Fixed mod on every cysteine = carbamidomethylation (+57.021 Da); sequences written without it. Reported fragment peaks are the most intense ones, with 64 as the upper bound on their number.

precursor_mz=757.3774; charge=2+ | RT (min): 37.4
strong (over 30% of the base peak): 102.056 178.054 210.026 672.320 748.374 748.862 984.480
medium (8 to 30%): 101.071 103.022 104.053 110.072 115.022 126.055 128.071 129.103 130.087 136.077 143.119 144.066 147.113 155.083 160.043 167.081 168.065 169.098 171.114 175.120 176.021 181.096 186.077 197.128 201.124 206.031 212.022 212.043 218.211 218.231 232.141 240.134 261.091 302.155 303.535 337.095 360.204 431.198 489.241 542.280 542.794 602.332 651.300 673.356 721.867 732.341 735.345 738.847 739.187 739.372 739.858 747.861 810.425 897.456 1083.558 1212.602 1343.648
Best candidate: AVMEVSSHALEQGR - 0.99
Theoretical neutral mass: 1512.7355 Da
Share of listed intensity explained: 48%
Bond coverage: 13 of 13
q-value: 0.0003
Protein match: UDP-N-acetylmuramoyl-L-alanyl-D-glutamate--2,6-diaminopimelate ligase (murE, A0ABT6TI97)
Protein positions: 172-185
Observed mass: 1512.740 Da
Assignments:
175.120 → y1
232.141 → y2
360.204 → y3
489.241 → y4
602.332 → y5
673.356 → y6
810.425 → y7
897.456 → y8
984.480 → y9
1083.558 → y10
542.280 → y10^2+
1212.602 → y11
1343.648 → y12
672.320 → y12^2+
721.867 → y13^2+
171.114 → b2
302.155 → b3
431.198 → b4
143.119 → a2
748.374 → parent-18^2+
748.862 → parent-17^2+
261.091 → internal ME
101.071 → imm. Q
102.056 → imm. E
104.053 → imm. M
110.072 → imm. H

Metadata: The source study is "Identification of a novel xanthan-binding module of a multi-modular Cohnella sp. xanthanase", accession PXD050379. Source species: Cohnella sp. Sample conditions: strain: 56 VKM B-36720; genome: JAZDQE000000000; material: culture supernatant (secretome); extract: in-gel tryptic digest. The proteins underwent trypsin digestion. Instrument: Q Exactive HF (fragmentation by HCD).